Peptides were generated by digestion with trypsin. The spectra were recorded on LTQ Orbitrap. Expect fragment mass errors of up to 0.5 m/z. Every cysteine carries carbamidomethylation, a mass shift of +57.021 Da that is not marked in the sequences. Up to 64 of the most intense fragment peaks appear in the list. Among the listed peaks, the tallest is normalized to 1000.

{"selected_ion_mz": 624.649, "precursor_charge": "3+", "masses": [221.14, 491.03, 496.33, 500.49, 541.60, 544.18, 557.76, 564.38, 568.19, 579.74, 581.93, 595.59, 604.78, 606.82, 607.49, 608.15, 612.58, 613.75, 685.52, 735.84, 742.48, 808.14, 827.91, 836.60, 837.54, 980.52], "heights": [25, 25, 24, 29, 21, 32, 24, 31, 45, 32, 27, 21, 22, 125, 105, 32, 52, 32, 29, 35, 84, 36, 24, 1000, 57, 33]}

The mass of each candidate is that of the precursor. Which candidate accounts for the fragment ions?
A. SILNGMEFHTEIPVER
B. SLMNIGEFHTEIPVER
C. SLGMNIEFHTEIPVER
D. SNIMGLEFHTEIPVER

Choice C, SLGMNIEFHTEIPVER.

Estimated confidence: 99%
Marked peaks: 491.03 y8++, 500.49 y4, 564.38 y9++, 685.52 y11++, 742.48 y6, 808.14 y13++, 836.60 y14++, 980.52 y8